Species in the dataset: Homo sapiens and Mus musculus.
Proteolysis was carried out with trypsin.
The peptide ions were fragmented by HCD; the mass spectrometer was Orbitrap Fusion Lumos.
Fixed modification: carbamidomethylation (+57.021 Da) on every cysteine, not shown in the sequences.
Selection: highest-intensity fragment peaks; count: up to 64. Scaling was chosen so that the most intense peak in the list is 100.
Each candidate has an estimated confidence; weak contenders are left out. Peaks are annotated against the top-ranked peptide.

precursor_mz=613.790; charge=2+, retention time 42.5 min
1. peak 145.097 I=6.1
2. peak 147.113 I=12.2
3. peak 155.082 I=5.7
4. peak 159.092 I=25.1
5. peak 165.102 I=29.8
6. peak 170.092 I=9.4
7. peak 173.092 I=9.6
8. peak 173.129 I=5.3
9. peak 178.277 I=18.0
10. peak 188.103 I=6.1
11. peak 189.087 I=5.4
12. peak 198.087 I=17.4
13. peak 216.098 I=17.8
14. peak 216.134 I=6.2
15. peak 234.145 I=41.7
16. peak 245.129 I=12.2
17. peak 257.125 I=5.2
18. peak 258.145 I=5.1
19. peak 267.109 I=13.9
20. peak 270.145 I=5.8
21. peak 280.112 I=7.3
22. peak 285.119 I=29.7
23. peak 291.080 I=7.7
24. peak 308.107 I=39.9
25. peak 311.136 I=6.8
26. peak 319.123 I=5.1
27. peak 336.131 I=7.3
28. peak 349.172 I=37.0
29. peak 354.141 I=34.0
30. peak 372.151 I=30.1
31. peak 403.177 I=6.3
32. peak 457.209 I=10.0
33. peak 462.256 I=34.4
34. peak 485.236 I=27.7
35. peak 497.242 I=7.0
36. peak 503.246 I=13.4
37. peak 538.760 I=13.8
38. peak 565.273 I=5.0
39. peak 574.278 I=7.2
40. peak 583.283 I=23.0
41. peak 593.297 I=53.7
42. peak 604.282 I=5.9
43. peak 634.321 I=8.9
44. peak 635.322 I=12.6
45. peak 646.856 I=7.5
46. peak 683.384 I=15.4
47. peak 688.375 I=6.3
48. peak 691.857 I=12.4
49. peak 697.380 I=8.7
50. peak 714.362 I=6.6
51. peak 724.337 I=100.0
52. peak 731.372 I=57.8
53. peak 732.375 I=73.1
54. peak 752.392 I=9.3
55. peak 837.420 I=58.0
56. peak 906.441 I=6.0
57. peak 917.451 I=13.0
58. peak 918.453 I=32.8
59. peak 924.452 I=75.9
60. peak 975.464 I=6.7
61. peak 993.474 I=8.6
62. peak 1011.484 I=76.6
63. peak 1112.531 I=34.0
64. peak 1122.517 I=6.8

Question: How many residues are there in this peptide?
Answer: 11 residues long.

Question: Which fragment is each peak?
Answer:
- y1, 147.113
- y2, 234.145
- y3, 349.172
- y4, 462.256
- y5, 593.297
- y6, 724.337
- y7, 837.420
- y8, 924.452
- y9, 1011.484
- y10, 1112.531
- b2, 216.098
- b5, 503.246
- y2-18, 216.134
- y8-18, 906.441
- y9-18, 993.474
- y9-18^2+, 497.242
- b2-18, 198.087
- b3-18, 285.119
- b4-18, 372.151
- b5-18, 485.236
- a2, 188.103
- int. TS, 189.087

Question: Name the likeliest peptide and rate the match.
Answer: (+43.01)-ATSSLMMLDSK 85%

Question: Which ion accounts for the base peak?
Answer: You are looking at y6 at m/z 724.337, which corresponds to the last 6 residues (MMLDSK), charge 1+.

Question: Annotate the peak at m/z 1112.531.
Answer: Peak m/z 1112.531 -> y10: the last 10 residues (TSSLMMLDSK), charge 1+.

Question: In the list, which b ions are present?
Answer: b2 and b5.

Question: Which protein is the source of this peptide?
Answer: Homeobox protein SIX4 (SIX4, Q9UIU6, Homo sapiens), residues 733 to 743.